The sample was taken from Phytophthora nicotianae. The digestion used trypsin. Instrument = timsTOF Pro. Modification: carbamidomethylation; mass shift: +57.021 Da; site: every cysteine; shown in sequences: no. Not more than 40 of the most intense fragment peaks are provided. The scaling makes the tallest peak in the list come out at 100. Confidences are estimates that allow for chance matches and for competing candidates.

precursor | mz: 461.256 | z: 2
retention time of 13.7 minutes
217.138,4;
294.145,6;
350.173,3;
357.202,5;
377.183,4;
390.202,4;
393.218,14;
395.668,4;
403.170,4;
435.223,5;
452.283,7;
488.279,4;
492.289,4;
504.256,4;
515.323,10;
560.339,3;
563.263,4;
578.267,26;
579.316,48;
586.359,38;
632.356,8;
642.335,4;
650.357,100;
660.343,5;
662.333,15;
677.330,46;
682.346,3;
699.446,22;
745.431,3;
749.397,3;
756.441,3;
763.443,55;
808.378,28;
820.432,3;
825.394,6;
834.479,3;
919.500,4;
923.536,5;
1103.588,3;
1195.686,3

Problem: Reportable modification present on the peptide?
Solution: Yes. To be listed: oxidation on M8.

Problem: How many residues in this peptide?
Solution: Number of residues: 9.

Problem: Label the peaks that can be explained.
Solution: y2 +M(ox)K at 294.15 | y3 +V at 393.22 | y4 +V at 492.29 | y5 +S at 579.32 | y6 +A at 650.36 | y7 +L at 763.44 | y8 +A at 834.48 | y5-64 at 515.32 | y6-64 at 586.36 | y7-64 at 699.45 | y7-18 at 745.43

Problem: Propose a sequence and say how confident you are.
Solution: SALASVVM(ox)K [99%]

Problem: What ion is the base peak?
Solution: The signal at m/z 650.357 corresponds to y6, namely the last 6 residues (ASVVMK), charge 1+.

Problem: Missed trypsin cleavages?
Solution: It has none.